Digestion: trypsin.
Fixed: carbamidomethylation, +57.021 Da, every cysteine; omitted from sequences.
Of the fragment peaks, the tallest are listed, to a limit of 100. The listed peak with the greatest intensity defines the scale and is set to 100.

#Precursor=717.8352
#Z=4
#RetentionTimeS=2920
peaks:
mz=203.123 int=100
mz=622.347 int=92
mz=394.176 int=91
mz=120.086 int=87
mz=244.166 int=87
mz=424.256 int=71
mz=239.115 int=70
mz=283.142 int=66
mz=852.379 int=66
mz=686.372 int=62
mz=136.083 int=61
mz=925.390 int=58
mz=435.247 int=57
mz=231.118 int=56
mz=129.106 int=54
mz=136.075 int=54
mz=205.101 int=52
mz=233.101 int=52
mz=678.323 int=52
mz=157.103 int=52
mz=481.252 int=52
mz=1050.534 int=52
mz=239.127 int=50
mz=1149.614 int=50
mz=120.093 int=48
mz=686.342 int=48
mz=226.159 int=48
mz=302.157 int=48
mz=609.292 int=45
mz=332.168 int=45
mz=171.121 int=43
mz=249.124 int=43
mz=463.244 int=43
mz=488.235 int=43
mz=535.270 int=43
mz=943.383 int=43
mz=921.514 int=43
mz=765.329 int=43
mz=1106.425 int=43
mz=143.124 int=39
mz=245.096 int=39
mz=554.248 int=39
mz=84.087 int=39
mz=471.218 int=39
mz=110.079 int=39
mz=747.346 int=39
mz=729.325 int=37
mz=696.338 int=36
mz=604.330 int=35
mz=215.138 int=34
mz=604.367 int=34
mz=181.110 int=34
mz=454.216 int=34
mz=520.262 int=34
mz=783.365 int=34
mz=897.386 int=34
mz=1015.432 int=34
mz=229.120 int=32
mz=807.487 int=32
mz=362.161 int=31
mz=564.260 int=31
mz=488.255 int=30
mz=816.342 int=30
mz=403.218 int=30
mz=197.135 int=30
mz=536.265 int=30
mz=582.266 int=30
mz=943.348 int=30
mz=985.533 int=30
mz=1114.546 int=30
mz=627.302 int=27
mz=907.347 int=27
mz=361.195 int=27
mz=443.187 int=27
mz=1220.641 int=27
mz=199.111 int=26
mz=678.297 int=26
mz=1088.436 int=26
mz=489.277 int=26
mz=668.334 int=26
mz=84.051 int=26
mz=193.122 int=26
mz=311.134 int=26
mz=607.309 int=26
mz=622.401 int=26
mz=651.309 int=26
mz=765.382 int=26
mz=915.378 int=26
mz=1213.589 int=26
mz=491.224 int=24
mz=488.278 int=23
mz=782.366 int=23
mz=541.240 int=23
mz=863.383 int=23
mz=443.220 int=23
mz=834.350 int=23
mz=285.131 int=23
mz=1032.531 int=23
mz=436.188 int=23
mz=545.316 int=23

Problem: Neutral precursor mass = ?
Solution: Neutral mass = 4 × (m/z − 1.00728) = 2867.312 Da.

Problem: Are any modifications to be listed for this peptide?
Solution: Yes (oxidation on M23).

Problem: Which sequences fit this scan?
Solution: {"EITHTNSCYFTMVAVENGKPTPM[Oxidation]PK": "almost certain, 99%"}

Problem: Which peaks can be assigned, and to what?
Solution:
244.166  y2
488.255  y4
686.342  y6
985.533  y9
1114.546  y10
1213.589  y11
607.309  y11^2
481.252  b4
582.266  b5
696.338  b6
783.365  b7
943.383  b8
1106.425  b9
424.256  y4-CH4SO
471.218  y4-NH3
622.347  y6-CH4SO
668.334  y6-H2O
921.514  y9-CH4SO
1050.534  y10-CH4SO
1149.614  y11-CH4SO
1220.641  y12-CH4SO
463.244  b4-H2O
564.260  b5-H2O
678.323  b6-H2O
765.329  b7-H2O
925.390  b8-H2O
1088.436  b9-H2O
215.138  a2
915.378  a8
443.187  internal PTPM[Oxidation]
136.075  immonium Y

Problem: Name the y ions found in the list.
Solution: y2, y4, y6, y9, y10 and y11.

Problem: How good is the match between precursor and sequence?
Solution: The calculated value is m/z 717.8396, and the resulting error is -6.1 ppm.

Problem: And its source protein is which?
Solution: Protein VdlD (vdlD, P0A0Q7, Helicobacter pylori), residues 115 to 139.

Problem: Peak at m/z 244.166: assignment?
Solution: It is y2 at m/z 244.166: the last 2 residues (PK), charge 1+.